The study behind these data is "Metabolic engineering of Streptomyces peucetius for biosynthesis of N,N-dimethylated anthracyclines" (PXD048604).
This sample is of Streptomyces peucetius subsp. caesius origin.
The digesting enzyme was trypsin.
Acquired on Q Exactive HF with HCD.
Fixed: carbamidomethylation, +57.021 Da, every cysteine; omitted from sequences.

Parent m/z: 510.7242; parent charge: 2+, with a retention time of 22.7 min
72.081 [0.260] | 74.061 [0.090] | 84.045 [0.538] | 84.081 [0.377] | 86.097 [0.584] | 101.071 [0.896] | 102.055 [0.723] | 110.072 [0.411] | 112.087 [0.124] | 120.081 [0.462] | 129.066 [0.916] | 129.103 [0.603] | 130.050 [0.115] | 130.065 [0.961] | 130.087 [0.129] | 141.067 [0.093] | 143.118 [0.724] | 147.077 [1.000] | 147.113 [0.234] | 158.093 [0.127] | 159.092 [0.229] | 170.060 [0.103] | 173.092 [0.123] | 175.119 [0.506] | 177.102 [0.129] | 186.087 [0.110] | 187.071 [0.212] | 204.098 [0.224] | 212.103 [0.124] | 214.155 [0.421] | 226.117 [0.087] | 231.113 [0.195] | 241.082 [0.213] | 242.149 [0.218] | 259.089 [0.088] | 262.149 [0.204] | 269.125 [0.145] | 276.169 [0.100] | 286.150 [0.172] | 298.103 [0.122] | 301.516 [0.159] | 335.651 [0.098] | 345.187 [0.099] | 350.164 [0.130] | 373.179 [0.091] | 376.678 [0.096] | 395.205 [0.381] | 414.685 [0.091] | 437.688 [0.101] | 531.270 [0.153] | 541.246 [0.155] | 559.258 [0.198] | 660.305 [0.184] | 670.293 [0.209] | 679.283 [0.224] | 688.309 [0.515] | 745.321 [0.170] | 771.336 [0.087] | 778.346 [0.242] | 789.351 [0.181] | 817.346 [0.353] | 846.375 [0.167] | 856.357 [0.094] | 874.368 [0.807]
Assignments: y2 +AG 147.077, y3 +G 204.098, b2 +ER 286.150, b3 +S 373.179, b4 +W 559.258, b5 +E 688.309, b6 +E 817.346, b7 +G 874.368, b7^2 437.688, y2-H2O 129.066, y3-H2O 186.087, b2-NH3 269.125, b4-H2O 541.246, b5-H2O 670.293, b5-H2O^2 335.651, b7-H2O 856.357, a1 102.055, a3 345.187, a4 531.270, a5 660.305, a6 789.351, a7 846.375, immonium E-H2O 84.045, immonium R-NH3 112.087, immonium W 159.092
Matches: {"ERSWEEGAG": 0.99}
Modifications: none; Theoretical neutral mass: 1019.4308 Da; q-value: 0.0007; Order not shown by the fragments: E1-R2, A8-G9